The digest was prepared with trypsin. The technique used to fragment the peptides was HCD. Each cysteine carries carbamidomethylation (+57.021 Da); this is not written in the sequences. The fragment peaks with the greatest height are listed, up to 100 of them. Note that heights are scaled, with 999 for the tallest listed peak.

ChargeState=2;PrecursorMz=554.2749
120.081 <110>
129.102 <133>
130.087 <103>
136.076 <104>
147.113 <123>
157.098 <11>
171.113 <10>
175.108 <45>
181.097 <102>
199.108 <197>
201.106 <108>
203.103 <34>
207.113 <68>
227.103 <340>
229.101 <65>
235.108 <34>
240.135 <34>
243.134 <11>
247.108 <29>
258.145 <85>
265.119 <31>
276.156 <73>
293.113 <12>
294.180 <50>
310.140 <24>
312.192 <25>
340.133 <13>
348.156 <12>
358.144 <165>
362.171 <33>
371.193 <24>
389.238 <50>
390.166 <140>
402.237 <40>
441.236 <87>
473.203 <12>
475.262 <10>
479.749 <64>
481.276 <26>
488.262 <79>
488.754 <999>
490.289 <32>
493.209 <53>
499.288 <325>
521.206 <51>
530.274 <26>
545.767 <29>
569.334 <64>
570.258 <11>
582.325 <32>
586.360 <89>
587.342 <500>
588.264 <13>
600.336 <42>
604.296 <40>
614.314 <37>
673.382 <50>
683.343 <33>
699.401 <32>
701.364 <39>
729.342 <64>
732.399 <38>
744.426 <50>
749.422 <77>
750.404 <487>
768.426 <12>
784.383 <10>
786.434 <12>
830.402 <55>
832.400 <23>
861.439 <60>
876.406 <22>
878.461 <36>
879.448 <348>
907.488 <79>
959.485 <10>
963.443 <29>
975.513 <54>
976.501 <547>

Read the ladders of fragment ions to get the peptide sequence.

The precursor ion (m/z 554.2749, charge 2+) has a neutral mass of 1106.535 Da.

y series read C-terminus first; origin at water plus a proton (19.018):
y1 147.113: +128.095 = K
y2 276.156: +129.043 = tentatively E
y3 389.238: +113.082 = L/I
y4 490.289: +101.051 = T
y5 587.342: +97.053 = P
y6 750.404: +163.062 = Y
y7 879.448: +129.044 = E
y8 976.501: +97.053 = P
Interval from the last y ion to the full peptide (MH+): 131.04 = M

b series, N-terminal end first, starting from the mass of a proton (1.007):
b2 229.101: +228.094 = possibly D + L/I, or E + V, or M + P, or N + N
b3 358.144: +129.043 = E
b4 521.206: +163.062 = Y
b 832.400: +311.194 = a gap of unknown composition
Taking water and the last b ion from MH+ leaves 257.13 = possibly A + W, or E + K, or R + T

Result: MPEYPTL<gap 129.043>K, incomplete where a mass is shown. Mass does not tell L from I, so L stands for either.

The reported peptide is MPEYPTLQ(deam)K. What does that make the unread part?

Q(deam) weighs 129.043, for the gap of 129.043.
Its calculated mass is 1106.532 Da, and the precursor gives 1106.535.

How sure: 99%
Labelled peaks:
y1-H2O 129.102
y1-NH3 130.087
imm(Y) 136.076
y1 147.113
internal PT-CO 171.113
internal PT-H2O 181.097
internal PT 199.108
a2 201.106
internal PE 227.103
b2 229.101
internal LQ(deam) 243.134
y2-H2O 258.145
internal EY-CO 265.119
y2 276.156
internal EY 293.113
internal PTL-H2O 294.180
internal PTL 312.192
b3-H2O 340.133
b3 358.144
internal YPT 362.171
y3 389.238
internal PEY 390.166
internal PTLQ(deam) 441.236
y8-H2O++ 479.749
y8++ 488.754
y4 490.289
a4 493.209
b4 521.206
precursor-NH3++ 545.767
y5-H2O 569.334
y5 587.342
internal PEYPT 588.264
y6-H2O 732.399
y6 750.404
b7 832.400
y7-H2O 861.439
y7 879.448
y8 976.501